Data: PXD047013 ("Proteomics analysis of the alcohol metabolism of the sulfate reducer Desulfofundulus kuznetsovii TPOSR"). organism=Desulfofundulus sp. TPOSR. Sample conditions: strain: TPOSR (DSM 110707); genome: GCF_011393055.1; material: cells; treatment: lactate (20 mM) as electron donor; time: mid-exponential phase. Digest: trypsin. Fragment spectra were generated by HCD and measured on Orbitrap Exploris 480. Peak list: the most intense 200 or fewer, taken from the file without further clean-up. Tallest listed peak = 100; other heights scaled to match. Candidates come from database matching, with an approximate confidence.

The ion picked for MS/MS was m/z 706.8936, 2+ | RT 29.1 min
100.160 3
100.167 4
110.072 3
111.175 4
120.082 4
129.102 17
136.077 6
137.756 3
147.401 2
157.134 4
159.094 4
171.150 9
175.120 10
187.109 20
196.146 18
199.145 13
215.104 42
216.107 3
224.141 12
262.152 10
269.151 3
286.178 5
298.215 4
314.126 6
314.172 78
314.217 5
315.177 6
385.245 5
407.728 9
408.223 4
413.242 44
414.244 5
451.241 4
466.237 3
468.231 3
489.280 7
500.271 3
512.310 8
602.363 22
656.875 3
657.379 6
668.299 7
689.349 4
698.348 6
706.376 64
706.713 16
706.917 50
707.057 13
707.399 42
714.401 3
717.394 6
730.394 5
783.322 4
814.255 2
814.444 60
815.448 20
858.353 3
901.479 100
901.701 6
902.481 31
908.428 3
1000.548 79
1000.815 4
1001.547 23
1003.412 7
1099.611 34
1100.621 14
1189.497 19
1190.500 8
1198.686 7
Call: DVVVVSPDLGGVTR, very high, 99%
Modifications: none
Formula: C61H105N17O21
Theoretical neutral mass: 1411.7671 Da
Cleavages seen: 9 of 13
Observed mass: 1411.773 Da
Residues whose order the peaks leave open: D1-V2, G10-T13
Fragment assignments:
y9	901.48
y10	1000.55
b3	314.17
y8	814.44
b4	413.24
b2	215.10
y11	1099.61
y9 iso1	902.48
y10 iso1	1001.55
y6	602.36
a2	187.11
y8 iso1	815.45
y11 iso1	1100.62
internal VV	199.15
y1	175.12
internal VV-CO	171.15
y8(2+)	407.73
b5	512.31
y5	489.28
y12	1198.69
b3 iso1	315.18
y7	717.39
a3	286.18
a4	385.25
b4 iso1	414.24
y9(2+)	451.24
internal VVV	298.22
b2 iso1	216.11